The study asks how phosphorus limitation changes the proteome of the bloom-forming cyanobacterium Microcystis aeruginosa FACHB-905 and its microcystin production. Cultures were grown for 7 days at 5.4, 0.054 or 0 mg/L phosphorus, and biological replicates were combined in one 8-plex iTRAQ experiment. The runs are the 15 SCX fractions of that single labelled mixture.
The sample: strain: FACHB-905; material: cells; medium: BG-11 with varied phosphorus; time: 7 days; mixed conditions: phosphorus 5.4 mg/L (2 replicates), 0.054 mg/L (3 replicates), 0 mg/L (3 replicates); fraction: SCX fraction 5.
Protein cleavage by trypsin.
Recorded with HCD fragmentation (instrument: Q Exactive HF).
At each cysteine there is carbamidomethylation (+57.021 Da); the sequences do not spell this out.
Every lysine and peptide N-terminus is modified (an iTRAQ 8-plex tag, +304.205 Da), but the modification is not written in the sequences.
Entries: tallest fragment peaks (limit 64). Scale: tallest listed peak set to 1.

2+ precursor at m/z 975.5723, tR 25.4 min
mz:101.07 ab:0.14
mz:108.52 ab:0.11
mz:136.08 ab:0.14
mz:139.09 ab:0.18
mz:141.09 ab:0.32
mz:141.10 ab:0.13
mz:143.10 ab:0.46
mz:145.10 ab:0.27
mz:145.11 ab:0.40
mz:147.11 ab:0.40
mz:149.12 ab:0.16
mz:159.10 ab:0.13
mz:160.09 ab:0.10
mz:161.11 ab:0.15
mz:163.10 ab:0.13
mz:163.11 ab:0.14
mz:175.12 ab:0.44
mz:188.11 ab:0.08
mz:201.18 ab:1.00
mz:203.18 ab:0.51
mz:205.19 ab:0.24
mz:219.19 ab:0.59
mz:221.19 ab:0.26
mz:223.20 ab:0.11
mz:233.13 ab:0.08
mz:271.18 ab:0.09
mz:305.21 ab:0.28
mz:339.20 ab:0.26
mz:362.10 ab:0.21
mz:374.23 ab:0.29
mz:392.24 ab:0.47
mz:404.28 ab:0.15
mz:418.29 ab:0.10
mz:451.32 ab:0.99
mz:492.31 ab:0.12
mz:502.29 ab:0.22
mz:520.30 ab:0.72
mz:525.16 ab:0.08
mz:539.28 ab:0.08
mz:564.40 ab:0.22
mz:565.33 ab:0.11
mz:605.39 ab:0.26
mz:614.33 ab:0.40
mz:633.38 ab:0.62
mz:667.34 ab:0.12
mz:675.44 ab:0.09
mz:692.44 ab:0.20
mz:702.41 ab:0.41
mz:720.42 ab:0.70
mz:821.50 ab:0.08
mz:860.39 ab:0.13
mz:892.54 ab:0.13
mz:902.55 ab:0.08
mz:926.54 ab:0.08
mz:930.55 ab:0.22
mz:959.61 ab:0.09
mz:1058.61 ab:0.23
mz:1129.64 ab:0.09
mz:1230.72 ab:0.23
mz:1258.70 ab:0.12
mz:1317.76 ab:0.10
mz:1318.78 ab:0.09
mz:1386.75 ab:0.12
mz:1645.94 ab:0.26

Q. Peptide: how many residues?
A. Residue count: 12.

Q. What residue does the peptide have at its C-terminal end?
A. K (lysine).

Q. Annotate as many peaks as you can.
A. {"imm(Q)": 101.07, "cleaved tag": 305.21, "int. PLQ": 339.20, "b1+": 392.24, "y1+": 451.32, "a2+": 492.31, "b2-H2O+": 502.29, "b2+": 520.30, "int. PLQAE": 539.28, "y2+": 564.40, "a3+": 605.39, "b3+": 633.38, "int. PLQAEQ": 667.34, "y3-NH3+": 675.44, "b4-H2O+": 702.41, "b4+": 720.42, "y4+": 821.50, "y5+": 892.54, "a6+": 902.55, "b6+": 930.55, "b7+": 1058.61, "b8+": 1129.64, "y8+": 1230.72, "b9+": 1258.70, "y9+": 1317.76, "b10+": 1386.75}

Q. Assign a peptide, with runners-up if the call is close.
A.
1. SQLSPLQAEQIK (high)

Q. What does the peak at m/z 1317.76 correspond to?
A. m/z 1317.76: y9+, the last 9 residues (SPLQAEQIK), charge 1+.

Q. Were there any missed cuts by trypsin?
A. No missed cleavages.